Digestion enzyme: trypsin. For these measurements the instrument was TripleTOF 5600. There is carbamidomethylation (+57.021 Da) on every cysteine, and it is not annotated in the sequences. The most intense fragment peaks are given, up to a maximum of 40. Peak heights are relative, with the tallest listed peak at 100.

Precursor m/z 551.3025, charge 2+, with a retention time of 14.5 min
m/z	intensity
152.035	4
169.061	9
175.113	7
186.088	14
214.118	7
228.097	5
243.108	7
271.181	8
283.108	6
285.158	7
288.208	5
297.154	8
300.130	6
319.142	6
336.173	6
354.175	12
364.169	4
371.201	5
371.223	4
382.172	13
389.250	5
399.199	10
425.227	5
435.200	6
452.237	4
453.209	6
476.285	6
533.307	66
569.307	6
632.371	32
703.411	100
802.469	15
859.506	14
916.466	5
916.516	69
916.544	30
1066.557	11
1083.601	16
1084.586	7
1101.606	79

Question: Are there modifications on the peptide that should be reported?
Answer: No modification to report.

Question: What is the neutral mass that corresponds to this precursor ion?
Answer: Evaluating 2 × (m/z − 1.00728) gives 1100.590 Da.

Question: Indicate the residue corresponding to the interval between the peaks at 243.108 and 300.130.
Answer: gap=57.022; residue=glycine (G); residue mass=57.021

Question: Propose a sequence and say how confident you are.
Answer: GQGGVAVGSTLR
Match confidence: 0.99

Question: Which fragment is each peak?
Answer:
288.208	y2
389.250	y3
476.285	y4
533.307	y5
632.371	y6
703.411	y7
802.469	y8
859.506	y9
916.516	y10
186.088	b2
243.108	b3
300.130	b4
399.199	b5
569.307	b7
271.181	y2-NH3
169.061	b2-NH3
283.108	b4-NH3
382.172	b5-NH3
452.237	b6-H2O
453.209	b6-NH3
371.201	a5
1101.606	precursor
214.118	internal GGV
285.158	internal GGVA

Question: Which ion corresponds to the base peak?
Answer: At m/z 703.411: y7, corresponding to the last 7 residues (AVGSTLR), charge 1+.

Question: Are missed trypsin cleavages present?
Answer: No missed cleavages.

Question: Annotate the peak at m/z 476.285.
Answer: m/z 476.285, ion y4, the last 4 residues (STLR), charge 1+.